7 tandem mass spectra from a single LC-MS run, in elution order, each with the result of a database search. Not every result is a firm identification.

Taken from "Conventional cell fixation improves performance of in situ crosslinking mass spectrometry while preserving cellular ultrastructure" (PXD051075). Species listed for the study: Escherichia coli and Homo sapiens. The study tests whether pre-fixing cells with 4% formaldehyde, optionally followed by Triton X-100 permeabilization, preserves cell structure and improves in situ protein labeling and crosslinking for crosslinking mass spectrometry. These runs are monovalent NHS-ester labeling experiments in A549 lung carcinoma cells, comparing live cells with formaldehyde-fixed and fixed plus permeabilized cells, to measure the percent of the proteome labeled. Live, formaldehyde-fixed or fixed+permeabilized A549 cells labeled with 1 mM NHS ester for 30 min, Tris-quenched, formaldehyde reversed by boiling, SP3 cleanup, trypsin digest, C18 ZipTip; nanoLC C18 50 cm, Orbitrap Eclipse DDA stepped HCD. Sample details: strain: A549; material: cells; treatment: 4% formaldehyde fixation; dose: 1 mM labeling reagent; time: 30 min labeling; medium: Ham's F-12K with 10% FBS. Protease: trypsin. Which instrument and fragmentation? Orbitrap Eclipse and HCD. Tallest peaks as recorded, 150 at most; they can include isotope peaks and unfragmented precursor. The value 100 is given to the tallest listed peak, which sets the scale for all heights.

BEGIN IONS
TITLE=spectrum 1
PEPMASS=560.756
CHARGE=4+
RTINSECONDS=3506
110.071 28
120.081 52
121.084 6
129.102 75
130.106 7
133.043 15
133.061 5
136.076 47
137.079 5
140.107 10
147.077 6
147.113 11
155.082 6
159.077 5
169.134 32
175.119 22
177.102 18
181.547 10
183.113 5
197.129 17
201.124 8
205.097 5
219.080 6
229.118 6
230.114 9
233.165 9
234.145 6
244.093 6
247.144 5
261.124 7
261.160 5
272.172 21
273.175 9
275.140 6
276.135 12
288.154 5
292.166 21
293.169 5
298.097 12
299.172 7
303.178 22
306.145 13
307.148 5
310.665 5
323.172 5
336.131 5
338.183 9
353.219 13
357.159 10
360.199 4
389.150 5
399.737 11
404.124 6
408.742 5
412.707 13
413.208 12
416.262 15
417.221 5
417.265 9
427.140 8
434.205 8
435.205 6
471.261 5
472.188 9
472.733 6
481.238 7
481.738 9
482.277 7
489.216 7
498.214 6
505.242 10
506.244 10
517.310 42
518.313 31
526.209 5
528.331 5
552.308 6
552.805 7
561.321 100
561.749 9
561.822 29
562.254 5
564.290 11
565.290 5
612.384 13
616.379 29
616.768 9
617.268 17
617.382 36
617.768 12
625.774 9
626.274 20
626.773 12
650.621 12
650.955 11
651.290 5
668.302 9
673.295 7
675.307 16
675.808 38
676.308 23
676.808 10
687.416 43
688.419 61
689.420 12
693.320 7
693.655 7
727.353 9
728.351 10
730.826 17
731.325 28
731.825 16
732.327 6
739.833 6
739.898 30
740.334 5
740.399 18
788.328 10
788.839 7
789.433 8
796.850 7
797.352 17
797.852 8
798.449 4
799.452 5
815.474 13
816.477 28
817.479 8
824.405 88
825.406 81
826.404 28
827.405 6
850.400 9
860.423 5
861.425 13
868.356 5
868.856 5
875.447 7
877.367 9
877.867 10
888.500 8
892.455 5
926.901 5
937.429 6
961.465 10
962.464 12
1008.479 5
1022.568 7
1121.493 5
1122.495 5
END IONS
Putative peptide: YKPVC(cam)N(deam)QVEC(cam)HPYFNQR
Estimated confidence: likely
Alternative assignments: YKPVC(cam)NQ(deam)VEC(cam)HPYFNQR, unlikely
The doubt is over which residue is modified.
Precursor neutral mass: 2238.995 Da
Ions assigned, assuming the first: 110.07 H immonium; 120.08 F immonium; 121.08 F immonium iso1; 133.04 C(cam) immonium; 136.08 Y immonium; 137.08 Y immonium iso1; 175.12 y1+; 275.14 b2-NH3+; 292.17 b2+; 293.17 b2+ iso1; 303.18 y2+; 357.16 internal PVC(cam); 389.15 internal VEC(cam); 404.12 internal C(cam)N(deam)Q; 412.71 y6++; 413.21 y6++ iso1; 417.22 y3+; 427.14 internal EC(cam)H; 471.26 b4-NH3+; 472.19 internal PVC(cam)N(deam); 481.24 y7++; 481.74 y7++ iso1; 526.21 internal VEC(cam)H; 564.29 y4+; 565.29 y4+ iso1; 616.77 y9-H2O++; 625.77 y9++; 675.31 y10++; 727.35 y5+; 730.83 y11-NH3++; 731.33 y11-NH3++ iso1; 731.83 y11-NH3++ iso2; 732.33 y11-NH3++ iso3; 796.85 y12++; 824.41 y6+; 825.41 y6+ iso1; 826.40 y6+ iso2; 827.41 y6+ iso3; 868.36 y13-NH3++; 868.86 y13-NH3++ iso1; 961.47 y7+; 962.46 y7+ iso1; 1121.49 y8+; 1122.50 y8+ iso1

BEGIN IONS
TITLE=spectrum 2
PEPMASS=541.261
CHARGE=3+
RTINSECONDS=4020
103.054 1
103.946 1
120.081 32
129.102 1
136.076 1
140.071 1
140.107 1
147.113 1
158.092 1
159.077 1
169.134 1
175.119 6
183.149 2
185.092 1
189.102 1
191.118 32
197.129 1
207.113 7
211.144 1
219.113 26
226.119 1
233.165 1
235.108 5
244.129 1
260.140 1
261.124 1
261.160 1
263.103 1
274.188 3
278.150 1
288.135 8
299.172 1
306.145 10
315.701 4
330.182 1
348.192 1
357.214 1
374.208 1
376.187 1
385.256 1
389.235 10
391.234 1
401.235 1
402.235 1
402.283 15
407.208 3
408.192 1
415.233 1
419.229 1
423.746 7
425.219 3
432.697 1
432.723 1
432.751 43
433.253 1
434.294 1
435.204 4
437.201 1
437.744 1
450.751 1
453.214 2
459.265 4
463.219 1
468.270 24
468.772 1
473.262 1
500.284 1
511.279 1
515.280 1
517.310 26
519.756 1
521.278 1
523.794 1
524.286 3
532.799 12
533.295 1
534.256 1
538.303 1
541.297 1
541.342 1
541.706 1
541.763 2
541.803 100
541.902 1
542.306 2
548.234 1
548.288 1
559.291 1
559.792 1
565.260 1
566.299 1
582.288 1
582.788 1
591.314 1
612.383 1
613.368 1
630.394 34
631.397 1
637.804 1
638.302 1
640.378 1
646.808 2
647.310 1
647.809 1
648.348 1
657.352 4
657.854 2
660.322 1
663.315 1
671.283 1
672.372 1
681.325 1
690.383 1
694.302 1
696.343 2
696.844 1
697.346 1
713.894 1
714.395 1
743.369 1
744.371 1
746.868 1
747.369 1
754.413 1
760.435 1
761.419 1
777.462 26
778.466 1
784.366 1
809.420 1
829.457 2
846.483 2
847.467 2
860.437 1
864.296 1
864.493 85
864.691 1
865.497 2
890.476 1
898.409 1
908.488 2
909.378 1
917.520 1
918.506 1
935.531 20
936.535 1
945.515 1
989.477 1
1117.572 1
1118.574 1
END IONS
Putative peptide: ETVEREK(prop)EQMMR
Estimated confidence: unlikely
Alternative assignments: none
Precursor neutral mass: 1620.761 Da
Ions assigned: 158.09 y1-NH3+; 175.12 y1+; 437.20 y3+; 548.23 y4-NH3+; 565.26 y4+; 582.29 y8++; 582.79 y8++ iso1; 637.80 y9-H2O++; 638.30 y9-NH3++; 646.81 y9++; 647.31 y9++ iso1; 647.81 y9++ iso2; 694.30 y5+; 696.34 y10++; 696.84 y10++ iso1; 697.35 y10++ iso2; 746.87 y11++; 747.37 y11++ iso1

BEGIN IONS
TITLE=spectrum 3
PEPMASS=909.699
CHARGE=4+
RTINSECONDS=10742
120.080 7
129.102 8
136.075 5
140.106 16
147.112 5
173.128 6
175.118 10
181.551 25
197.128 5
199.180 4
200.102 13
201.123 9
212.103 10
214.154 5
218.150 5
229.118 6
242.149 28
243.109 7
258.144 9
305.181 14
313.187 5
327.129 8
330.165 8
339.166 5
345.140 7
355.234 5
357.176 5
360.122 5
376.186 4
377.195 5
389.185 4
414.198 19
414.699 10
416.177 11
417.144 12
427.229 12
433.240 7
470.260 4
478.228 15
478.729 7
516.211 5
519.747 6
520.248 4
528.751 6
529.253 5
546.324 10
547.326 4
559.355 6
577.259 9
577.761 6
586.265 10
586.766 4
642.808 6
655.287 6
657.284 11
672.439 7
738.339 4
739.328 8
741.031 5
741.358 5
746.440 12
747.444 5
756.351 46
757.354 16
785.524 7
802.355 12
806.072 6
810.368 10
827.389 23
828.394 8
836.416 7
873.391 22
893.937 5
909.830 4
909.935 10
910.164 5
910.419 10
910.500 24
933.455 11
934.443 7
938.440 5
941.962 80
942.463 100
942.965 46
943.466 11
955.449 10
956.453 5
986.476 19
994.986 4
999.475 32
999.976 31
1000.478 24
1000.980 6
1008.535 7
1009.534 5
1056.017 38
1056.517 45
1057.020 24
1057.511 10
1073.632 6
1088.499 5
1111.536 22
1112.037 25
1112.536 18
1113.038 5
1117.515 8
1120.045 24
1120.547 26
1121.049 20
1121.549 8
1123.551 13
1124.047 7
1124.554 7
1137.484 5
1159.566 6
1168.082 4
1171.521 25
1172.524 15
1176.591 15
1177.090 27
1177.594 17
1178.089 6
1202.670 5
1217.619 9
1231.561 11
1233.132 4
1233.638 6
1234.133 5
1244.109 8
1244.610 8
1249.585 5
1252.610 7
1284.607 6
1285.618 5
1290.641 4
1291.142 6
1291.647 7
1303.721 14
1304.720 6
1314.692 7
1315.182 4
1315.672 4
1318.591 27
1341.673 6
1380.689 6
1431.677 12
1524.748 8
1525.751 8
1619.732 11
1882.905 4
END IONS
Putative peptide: NQK(prop)DDVAQTDLLQIDPNFGSKEDFDSLLQSAK
Estimated confidence: unlikely
Alternative assignments: none
Precursor neutral mass: 3634.767 Da
Ions assigned: 120.08 F immonium; 129.10 y1-H2O+; 147.11 y1+; 200.10 internal AQ; 201.12 y2-NH3+; 212.10 internal PN; 214.15 internal LQ-CO; 218.15 y2+; 229.12 internal DL; 242.15 internal LQ; 243.11 b2+; 258.14 internal KE; 305.18 y3+; 313.19 internal QK(prop); 327.13 internal DPN; 330.17 internal TDL; 345.14 internal QTD; 355.23 internal LLQ; 357.18 internal QID; 414.20 b7++; 414.70 b7++ iso1; 416.18 internal AQTD; 427.23 b3+; 433.24 y4+; 470.26 internal DLLQ; 478.23 b8++; 478.73 b8++ iso1; 519.75 b9-H2O++; 520.25 b9-H2O++ iso1; 528.75 b9++; 529.25 b9++ iso1; 546.32 y5+; 547.33 y5+ iso1; 577.26 b10-H2O++; 577.76 b10-H2O++ iso1; 586.27 b10++; 586.77 b10++ iso1; 642.81 b11++; 657.28 b5+; 738.34 b6-H2O+; 739.33 b6-NH3+; 746.44 y7+; 747.44 y7+ iso1; 756.35 b6+; 757.35 b6+ iso1; 810.37 b7-NH3+; 827.39 b7+; 828.39 b7+ iso1; 836.42 y15++; 933.46 y17-NH3++; 941.96 y17++; 942.46 y17++ iso1; 942.97 y17++ iso2; 943.47 y17++ iso3; 955.45 b8+; 956.45 b8+ iso1; 999.48 y18++; 999.98 y18++ iso1; 1000.48 y18++ iso2; 1000.98 y18++ iso3; 1008.54 y9+; 1009.53 y9+ iso1; 1056.02 y19++; 1056.52 y19++ iso1; 1057.02 y19++ iso2; 1111.54 y20-NH3++; 1112.04 y20-NH3++ iso1; 1112.54 y20-NH3++ iso2; 1113.04 y20-NH3++ iso3; 1120.05 y20++; 1120.55 y20++ iso1; 1121.05 y20++ iso2; 1121.55 y20++ iso3; 1168.08 y21-NH3++; 1171.52 b10+; 1172.52 b10+ iso1; 1176.59 y21++; 1177.09 y21++ iso1; 1177.59 y21++ iso2; 1178.09 y21++ iso3; 1233.13 y22++; 1233.64 y22++ iso1; 1234.13 y22++ iso2; 1252.61 y11+; 1284.61 b11+; 1285.62 b11+ iso1; 1290.64 y23++; 1291.14 y23++ iso1; 1291.65 y23++ iso2; 1380.69 y12+; 1524.75 y14+; 1525.75 b13+; 1882.91 y17+

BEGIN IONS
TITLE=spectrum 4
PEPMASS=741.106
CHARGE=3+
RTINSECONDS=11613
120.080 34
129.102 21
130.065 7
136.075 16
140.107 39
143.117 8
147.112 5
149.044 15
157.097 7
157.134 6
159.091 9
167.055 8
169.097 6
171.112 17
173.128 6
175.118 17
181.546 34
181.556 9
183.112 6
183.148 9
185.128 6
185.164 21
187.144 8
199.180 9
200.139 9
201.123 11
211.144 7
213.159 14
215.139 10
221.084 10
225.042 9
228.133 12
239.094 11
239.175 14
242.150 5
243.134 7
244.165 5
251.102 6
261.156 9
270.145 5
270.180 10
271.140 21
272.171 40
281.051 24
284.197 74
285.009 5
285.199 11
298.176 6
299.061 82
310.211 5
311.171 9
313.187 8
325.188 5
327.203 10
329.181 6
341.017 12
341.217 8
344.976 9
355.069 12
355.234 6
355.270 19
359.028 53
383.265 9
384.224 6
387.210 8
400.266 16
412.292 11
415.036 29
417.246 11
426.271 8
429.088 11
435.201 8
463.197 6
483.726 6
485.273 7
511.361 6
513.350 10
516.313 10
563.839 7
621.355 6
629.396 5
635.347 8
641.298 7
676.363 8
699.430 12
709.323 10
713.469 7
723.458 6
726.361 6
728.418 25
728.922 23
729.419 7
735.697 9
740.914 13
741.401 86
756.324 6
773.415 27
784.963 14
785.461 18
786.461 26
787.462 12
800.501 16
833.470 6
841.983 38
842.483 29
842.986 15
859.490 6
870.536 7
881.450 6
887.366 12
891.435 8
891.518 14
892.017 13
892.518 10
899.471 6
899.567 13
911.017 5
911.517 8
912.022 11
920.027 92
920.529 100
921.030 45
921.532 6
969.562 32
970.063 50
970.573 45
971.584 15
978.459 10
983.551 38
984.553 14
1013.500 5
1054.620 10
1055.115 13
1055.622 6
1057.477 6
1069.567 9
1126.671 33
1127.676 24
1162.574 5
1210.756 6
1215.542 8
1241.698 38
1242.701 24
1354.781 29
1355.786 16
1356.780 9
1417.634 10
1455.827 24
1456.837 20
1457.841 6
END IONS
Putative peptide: LGLVGVNLTLDGVK(prop)SWLKPR
Estimated confidence: likely
Alternative assignments: none
Precursor neutral mass: 2220.296 Da
Ions assigned: 143.12 a2+; 159.09 W immonium; 171.11 b2+; 175.12 y1+; 270.18 internal GLV; 271.14 internal GVN; 272.17 y2+; 284.20 b3+; 285.20 b3+ iso1; 311.17 internal NLT-H2O; 327.20 internal VNL; 329.18 internal NLT; 341.22 internal GVK(prop); 355.27 a4+; 383.27 b4+; 384.22 internal GVNL; 400.27 y3+; 513.35 y4+; 563.84 y9++; 621.36 y10++; 699.43 y5+; 728.42 y12++; 728.92 y12++ iso1; 729.42 y12++ iso2; 784.96 y13++; 785.46 y13++ iso1; 786.46 y6+; 787.46 y6+ iso1; 833.47 y14-NH3++; 841.98 y14++; 842.48 y14++ iso1; 842.99 y14++ iso2; 891.52 y15++; 892.02 y15++ iso1; 892.52 y15++ iso2; 911.02 y16-H2O++; 911.52 y16-H2O++ iso1; 912.02 y16-H2O++ iso2; 920.03 y16++; 920.53 y16++ iso1; 921.03 y16++ iso2; 921.53 y16++ iso3; 969.56 y17++; 970.06 y17++ iso1; 970.57 y17++ iso2; 1054.62 y19++; 1055.12 y19++ iso1; 1055.62 y19++ iso2; 1126.67 y9+; 1127.68 y9+ iso1; 1241.70 y10+; 1242.70 y10+ iso1; 1354.78 y11+; 1355.79 y11+ iso1; 1356.78 y11+ iso2; 1455.83 y12+; 1456.84 y12+ iso1; 1457.84 y12+ iso2

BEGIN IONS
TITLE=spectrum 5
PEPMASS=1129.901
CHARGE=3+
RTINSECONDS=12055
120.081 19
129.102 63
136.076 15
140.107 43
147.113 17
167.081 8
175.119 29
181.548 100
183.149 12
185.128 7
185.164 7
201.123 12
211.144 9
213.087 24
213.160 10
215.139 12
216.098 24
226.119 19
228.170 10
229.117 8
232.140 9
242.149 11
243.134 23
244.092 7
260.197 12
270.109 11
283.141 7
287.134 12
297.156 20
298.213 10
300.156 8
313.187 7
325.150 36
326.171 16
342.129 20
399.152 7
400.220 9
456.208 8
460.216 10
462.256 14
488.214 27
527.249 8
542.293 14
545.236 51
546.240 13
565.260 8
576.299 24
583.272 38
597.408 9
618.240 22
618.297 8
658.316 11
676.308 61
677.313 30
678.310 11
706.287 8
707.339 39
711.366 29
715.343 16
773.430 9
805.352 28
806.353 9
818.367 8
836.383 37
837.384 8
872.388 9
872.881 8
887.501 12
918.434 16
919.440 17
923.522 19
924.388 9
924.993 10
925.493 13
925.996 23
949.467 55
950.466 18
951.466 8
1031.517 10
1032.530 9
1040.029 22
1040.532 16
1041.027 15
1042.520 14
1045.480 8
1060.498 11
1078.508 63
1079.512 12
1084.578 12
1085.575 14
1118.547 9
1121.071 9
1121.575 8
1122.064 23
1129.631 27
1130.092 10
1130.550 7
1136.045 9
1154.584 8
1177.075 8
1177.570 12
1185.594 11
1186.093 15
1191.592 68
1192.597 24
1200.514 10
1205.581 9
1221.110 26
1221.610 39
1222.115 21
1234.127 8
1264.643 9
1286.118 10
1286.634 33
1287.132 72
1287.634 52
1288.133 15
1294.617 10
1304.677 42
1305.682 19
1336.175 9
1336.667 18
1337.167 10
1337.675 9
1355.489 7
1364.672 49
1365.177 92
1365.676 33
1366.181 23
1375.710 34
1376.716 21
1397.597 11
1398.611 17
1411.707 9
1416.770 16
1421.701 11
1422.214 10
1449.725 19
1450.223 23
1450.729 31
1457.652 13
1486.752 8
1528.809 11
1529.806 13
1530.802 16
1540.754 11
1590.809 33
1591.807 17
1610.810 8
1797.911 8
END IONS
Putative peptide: IVKPNGEK(cam)PDEFESGISQALLELEMNSDLK
Estimated confidence: unlikely
Alternative assignments: IVK(cam)PNGEKPDEFESGISQALLELEMNSDLK, unlikely
The doubt is over which residue is modified.
Precursor neutral mass: 3386.681 Da
Ions assigned, assuming the first: 120.08 F immonium; 129.10 y1-H2O+; 147.11 y1+; 185.16 a2+; 211.14 b4-NH3++; 213.16 b2+; 260.20 y2+; 287.13 internal SQA; 298.21 internal ALL; 313.19 internal QAL; 342.13 internal PDE; 400.22 internal ISQA; 462.26 y4+; 488.21 internal LEMN; 527.25 internal EK(cam)PD; 576.30 y5+; 618.24 internal PDEFE; 707.34 y6+; 818.37 y7-H2O+; 836.38 y7+; 837.38 y7+ iso1; 949.47 y8+; 950.47 y8+ iso1; 951.47 y8+ iso2; 1042.52 b19++; 1060.50 y9-H2O+; 1078.51 y9+; 1079.51 y9+ iso1; 1118.55 y20-NH3++; 1191.59 y10+; 1192.60 y10+ iso1; 1264.64 b11+; 1304.68 y11+; 1305.68 y11+ iso1; 1375.71 y12+; 1376.72 y12+ iso1; 1486.75 y13-NH3+; 1540.75 b13+; 1590.81 y14+; 1591.81 y14+ iso1; 1797.91 b16+

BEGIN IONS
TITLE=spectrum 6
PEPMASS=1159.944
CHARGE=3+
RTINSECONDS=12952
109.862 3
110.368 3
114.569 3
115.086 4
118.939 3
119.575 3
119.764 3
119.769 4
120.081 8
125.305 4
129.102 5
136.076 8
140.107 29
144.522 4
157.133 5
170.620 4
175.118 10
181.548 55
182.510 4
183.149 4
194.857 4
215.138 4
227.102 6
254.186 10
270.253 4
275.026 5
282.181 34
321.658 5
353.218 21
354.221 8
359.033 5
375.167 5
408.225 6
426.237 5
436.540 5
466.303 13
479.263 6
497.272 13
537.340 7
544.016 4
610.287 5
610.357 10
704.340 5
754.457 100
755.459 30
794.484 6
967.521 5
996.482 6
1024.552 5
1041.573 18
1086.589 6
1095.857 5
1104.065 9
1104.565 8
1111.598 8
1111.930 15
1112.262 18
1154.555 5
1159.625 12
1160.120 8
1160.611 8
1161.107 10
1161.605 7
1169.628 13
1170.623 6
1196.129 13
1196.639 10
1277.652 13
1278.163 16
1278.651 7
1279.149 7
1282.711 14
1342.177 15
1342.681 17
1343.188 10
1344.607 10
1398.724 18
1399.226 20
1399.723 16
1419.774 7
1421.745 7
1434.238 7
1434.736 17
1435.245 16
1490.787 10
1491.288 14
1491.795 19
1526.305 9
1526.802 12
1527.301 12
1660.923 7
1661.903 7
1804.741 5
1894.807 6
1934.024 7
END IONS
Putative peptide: GSPK(prop)ALALEYALC(cam)LTGDGLAHLQATDPQQLLR isolated at M+1
Estimated confidence: probable
Alternative assignments: none
Modified residues: propionylation on K4 and carbamidomethylation on C13 | Protein match: Endoplasmic reticulum transmembrane helix translocase (ATP13A1, Q9HD20) | Position in protein: 798-829 | Precursor neutral mass: 3476.810 Da (M+1 peak) | Residues whose order the peaks leave open: G1-S2, P3-K4, A11-L12, C13-L14, T15-D17, G18-L19, A24-D26, P27-L31
Ions assigned: 136.08 Y immonium; 175.12 y1+; 215.14 internal LT; 254.19 internal PK(prop)-CO; 282.18 internal PK(prop); 353.22 internal PK(prop)A; 354.22 internal PK(prop)A iso1; 375.17 internal C(cam)LT; 408.23 b4-H2O+; 426.24 b4+; 466.30 internal PK(prop)AL; 479.26 b5-H2O+; 497.27 b5+; 537.34 internal PK(prop)ALA; 610.36 b6+; 754.46 y6+; 755.46 y6+ iso1; 794.48 b8+; 967.52 y18++; 1024.55 y9-NH3+; 1041.57 y9+; 1086.59 b10+; 1104.07 y20++; 1104.57 y20++ iso1; 1111.60 y30+++; 1111.93 y30+++ iso1; 1112.26 y30+++ iso2; 1169.63 y10+; 1170.62 y10+ iso1; 1196.13 y22++; 1196.64 y22++ iso1; 1277.65 y23++; 1278.16 y23++ iso1; 1282.71 y11+; 1342.18 y24++; 1342.68 y24++ iso1; 1343.19 y24++ iso2; 1398.72 y25++; 1399.23 y25++ iso1; 1399.72 y25++ iso2; 1419.77 y12+; 1434.24 y26++; 1434.74 y26++ iso1; 1435.25 y26++ iso2; 1490.79 y13+; 1491.80 y13+ iso1; 1526.31 y28++; 1526.80 y28++ iso1; 1527.30 y28++ iso2; 1660.92 y15+; 1934.02 y18+

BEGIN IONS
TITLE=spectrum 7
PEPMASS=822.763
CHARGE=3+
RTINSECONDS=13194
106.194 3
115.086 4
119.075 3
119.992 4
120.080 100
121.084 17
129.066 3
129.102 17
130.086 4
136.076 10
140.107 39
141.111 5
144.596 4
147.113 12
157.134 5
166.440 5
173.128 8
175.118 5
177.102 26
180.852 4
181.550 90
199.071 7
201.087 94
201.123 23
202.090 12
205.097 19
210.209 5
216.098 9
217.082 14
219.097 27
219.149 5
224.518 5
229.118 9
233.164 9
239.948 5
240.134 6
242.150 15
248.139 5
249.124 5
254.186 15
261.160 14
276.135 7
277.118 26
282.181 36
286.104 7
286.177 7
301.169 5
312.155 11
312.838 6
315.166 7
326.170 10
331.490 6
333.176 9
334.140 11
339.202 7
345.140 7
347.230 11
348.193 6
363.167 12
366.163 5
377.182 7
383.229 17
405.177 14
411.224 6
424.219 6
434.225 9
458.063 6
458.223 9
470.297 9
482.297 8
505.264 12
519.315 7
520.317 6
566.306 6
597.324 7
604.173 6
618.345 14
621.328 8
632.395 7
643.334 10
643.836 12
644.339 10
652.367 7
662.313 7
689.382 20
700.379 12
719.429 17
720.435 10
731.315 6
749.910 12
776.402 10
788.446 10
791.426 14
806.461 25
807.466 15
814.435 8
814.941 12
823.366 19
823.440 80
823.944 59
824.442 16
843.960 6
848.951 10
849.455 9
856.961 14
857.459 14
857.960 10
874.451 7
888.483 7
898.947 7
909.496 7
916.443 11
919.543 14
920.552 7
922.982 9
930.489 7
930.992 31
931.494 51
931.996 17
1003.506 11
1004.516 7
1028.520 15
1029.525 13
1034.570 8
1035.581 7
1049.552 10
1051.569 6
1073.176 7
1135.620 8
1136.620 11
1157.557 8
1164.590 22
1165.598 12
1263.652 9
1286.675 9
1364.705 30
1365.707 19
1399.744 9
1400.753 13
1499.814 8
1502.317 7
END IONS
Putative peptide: ISEQSDAK(prop)LKEIVTNFLAGFEA
Estimated confidence: unlikely
Alternative assignments: none
Precursor neutral mass: 2465.267 Da
Ions assigned: 120.08 F immonium; 121.08 F immonium iso1; 173.13 a2+; 201.09 y2-H2O+; 201.12 b2+; 202.09 y2-H2O+ iso1; 219.10 y2+; 242.15 internal LAG; 276.14 internal AGF; 312.16 b3-H2O+; 315.17 internal VTN; 334.14 internal GFE; 345.14 internal SEQ; 363.17 internal TNF; 366.16 y3+; 405.18 y4-H2O+; 458.22 b4+; 470.30 internal KEIV; 643.33 b11++; 643.84 b11++ iso1; 644.34 b11++ iso2; 731.32 b7+; 791.43 b14-NH3++; 856.96 b15++; 857.46 b15++ iso1; 857.96 b15++ iso2; 930.49 b16++; 1028.52 b9+; 1029.53 b9+ iso1; 1164.59 y11-NH3+; 1165.60 y11-NH3+ iso1